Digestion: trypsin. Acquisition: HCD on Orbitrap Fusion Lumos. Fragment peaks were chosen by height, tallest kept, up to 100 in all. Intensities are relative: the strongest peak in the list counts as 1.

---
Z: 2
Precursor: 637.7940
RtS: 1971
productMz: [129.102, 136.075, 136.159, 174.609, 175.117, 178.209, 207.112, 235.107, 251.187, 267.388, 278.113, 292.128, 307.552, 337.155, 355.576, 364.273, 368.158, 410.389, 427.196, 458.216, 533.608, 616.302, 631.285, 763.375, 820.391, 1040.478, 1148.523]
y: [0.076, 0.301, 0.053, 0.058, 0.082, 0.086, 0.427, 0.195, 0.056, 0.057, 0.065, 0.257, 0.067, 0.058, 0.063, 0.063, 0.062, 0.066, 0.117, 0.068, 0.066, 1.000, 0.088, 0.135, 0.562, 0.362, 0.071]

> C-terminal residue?
Arginine, R.

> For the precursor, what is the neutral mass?
1273.573 Da, the result of (m/z minus 1.00728) times 2.

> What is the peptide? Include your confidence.
AYGYGFPSAGER [secure]

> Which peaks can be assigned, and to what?
175.12: y1+; 616.30: y6+; 763.38: y7+; 820.39: y8+; 1040.48: y10+; 235.11: b2+; 292.13: b3+; 207.11: a2+; 278.11: GYG internal; 368.16: YGF internal; 136.08: immonium Y

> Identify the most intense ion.
That's y6+ at m/z 616.302, in other words the last 6 residues (PSAGER), charge 1+.